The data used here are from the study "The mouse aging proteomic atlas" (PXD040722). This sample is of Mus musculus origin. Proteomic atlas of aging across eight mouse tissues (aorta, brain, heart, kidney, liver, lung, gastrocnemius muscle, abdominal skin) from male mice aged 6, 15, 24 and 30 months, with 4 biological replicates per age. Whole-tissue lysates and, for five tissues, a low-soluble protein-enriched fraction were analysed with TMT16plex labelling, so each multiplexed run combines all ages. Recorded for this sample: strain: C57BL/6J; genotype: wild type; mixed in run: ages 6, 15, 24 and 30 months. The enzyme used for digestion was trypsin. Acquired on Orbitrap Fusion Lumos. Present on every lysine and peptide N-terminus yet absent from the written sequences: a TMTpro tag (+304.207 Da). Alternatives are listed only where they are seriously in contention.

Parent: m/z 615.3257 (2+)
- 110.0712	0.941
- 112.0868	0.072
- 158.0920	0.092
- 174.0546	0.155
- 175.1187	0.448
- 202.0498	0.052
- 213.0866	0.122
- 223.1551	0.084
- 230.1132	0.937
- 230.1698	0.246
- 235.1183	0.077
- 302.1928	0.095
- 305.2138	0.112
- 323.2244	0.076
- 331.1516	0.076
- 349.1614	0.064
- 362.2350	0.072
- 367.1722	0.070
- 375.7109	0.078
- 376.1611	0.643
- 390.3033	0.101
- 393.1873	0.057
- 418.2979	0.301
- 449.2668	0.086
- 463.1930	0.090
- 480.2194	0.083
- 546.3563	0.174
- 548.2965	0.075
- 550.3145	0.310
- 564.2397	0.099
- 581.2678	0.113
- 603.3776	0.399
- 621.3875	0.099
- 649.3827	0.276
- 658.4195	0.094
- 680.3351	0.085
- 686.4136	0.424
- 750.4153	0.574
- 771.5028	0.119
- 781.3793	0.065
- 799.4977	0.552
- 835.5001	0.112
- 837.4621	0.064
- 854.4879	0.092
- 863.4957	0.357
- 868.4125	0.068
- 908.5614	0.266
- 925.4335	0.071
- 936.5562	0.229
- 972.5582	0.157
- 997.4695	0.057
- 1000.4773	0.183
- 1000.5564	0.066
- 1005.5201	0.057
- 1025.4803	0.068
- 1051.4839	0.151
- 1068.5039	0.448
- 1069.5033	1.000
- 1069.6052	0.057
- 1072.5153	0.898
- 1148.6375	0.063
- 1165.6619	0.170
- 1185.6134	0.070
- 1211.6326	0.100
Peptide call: GSTVTSW[Dioxidation]R - 90%
Mods: dioxidation on W7; Formula: C46[13C]7H85N13[15N]2O18; Calculated mass: 1228.6373 Da; Error: -0.3 ppm; Bond coverage: 7 of 7; Order not fixed by the main ion series: none
Peak assignments:
112.0868,imm R-NH3
158.0920,y1-NH3
175.1187,y1
305.2138,intact tag
362.2350,b1
376.1611,y2-NH3
393.1873,y2
449.2668,b2
463.1930,y3-NH3
480.2194,y3
550.3145,b3
564.2397,y4-NH3
581.2678,y4
621.3875,a4
649.3827,b4
680.3351,y5
781.3793,y6
837.4621,b6
868.4125,y7